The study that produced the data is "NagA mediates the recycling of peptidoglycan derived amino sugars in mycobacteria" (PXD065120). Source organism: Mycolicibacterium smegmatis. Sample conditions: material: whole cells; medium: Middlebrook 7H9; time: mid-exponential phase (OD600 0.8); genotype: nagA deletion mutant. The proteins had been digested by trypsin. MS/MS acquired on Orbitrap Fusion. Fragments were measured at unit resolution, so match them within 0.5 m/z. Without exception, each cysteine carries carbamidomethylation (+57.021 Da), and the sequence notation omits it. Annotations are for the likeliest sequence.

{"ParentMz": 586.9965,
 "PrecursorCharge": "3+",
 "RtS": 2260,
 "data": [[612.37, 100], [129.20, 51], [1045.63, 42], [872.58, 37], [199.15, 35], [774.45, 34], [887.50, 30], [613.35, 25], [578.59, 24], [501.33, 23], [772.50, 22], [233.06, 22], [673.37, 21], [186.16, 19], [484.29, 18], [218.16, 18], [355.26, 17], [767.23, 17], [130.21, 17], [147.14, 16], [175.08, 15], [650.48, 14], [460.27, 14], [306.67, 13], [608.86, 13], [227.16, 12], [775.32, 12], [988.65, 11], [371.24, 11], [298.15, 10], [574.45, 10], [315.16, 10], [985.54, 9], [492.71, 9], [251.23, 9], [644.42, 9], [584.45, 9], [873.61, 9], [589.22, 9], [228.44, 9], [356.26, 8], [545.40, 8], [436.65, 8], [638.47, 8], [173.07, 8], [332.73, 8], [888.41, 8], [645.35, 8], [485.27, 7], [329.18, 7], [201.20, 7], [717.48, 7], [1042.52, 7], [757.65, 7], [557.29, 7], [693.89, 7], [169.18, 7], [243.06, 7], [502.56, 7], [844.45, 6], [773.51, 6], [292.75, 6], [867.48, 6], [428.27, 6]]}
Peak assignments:
ion	m/z
y1	147.14
y2	218.16
y4	460.27
y5	589.22
y6	717.48
y7	774.45
y8	887.50
y10^2	574.45
y11^2	638.47
b3	371.24
b3^2	186.16
b4	484.29
b5	612.37
b5^2	306.67
b6^2	355.26
b7	872.58
b7^2	436.65
b8	985.54
b9	1042.52
b11^2	650.48
y2-NH3	201.20
y3-H2O	329.18
b4 13C	485.27
b5 13C	613.35
y7 13C	775.32
b7 13C	873.61
y8 13C	888.41
Matches: {"VRDLQPYIGKEIEAK": "99%"}
Modifications: none; Calculated mass: 1757.9676 Da; Precursor error: +0.0 ppm; Matched intensity: 48%; Cleavages seen: 11 of 14; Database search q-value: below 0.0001; Protein match: Small ribosomal subunit protein bS1 (rpsA, A0QYY6); Location: 158-172; Organism: Mycolicibacterium smegmatis